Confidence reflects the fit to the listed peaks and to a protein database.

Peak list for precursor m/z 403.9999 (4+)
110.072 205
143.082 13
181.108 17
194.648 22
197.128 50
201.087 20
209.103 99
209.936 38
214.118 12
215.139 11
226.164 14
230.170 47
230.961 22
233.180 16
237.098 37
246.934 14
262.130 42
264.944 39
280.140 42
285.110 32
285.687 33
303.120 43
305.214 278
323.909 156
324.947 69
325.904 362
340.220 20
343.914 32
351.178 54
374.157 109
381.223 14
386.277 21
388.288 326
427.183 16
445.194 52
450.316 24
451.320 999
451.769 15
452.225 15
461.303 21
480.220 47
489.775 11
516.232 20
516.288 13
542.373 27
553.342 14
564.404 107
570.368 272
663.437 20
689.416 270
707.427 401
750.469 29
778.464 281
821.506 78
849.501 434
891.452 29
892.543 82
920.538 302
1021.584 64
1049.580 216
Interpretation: K[+304.2071]HHAAAEIK[+304.2071], probability 0.90
Modified residues: a TMTpro tag on K1 and a TMTpro tag on K9 | Formula: C60[13C]14H123N17[15N]4O18 | Monoisotopic mass: 1611.9706 Da | Mass error: -0.1 ppm | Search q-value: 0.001 | Taxon: Python bivittatus | Precursor neutral mass: 1611.970 Da | Order not shown by the fragments: K1-H2
Peak assignments: [(110.072, "immonium H"), (143.082, "internal AA"), (181.108, "internal HA-CO"), (201.087, "internal AE"), (209.103, "internal HA"), (214.118, "internal AAA"), (226.164, "y1^2"), (280.140, "internal HAA"), (285.687, "b2^2"), (305.214, "intact tag"), (351.178, "internal HAAA"), (381.223, "b4-NH3^2"), (451.320, "y1"), (451.769, "b6-H2O^2"), (516.288, "b7-H2O^2"), (542.373, "a2"), (553.342, "b2-NH3"), (564.404, "y2"), (570.368, "b2"), (689.416, "b3-H2O"), (707.427, "b3"), (750.469, "a4"), (778.464, "b4"), (821.506, "a5"), (849.501, "b5"), (892.543, "a6"), (920.538, "b6"), (1021.584, "a7"), (1049.580, "b7")]

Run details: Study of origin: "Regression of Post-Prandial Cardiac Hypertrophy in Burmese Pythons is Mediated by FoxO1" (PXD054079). The material is from Python bivittatus. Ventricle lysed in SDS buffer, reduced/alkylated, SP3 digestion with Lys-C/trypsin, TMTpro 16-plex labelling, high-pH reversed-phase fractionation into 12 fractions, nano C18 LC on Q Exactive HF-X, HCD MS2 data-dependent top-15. Sample conditions: material: heart ventricle tissue; mixed: pooled feeding timepoints (TMT multiplex). Peptides were generated by digestion with trypsin. What were the spectra measured on? Q Exactive HF-X. Peaks come from MaxQuant's processed lists, in which most multiply charged fragments are given as 1+.